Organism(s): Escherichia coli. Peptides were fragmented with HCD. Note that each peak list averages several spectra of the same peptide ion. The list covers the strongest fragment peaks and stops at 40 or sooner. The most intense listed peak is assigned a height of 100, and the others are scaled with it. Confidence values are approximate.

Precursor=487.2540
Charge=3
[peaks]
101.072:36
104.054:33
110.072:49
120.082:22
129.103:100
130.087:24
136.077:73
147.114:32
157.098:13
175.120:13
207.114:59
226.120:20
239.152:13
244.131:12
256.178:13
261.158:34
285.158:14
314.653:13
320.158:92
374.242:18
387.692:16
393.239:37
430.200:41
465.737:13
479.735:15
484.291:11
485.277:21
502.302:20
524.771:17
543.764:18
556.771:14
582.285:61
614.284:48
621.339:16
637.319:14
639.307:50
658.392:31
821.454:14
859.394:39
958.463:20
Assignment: VRHMDYGVQINK
Probability: 99%
Modifications: none
Formula: C63H102N20O18S
Theoretical neutral mass: 1458.7402 Da
Share of listed intensity explained: 75%
Cleavages seen: 9 of 11
Order not shown by the fragments: V1-R2, M4-D5
Peak assignments:
Q immonium 101.072
M immonium 104.054
H immonium 110.072
b2-NH3++ 120.082
y1-H2O 129.103
y1-NH3 130.087
Y immonium 136.077
y1 147.114
int GV 157.098
b2-NH3 239.152
y2-NH3 244.131
b2 256.178
y2 261.158
int GVQ 285.158
b5++ 320.158
y3 374.242
b3 393.239
b7++ 430.200
b8++ 479.735
y4-H2O 484.291
y4-NH3 485.277
y4 502.302
b9++ 543.764
b5 639.307
y6 658.392
y7 821.454
b7 859.394
b8 958.463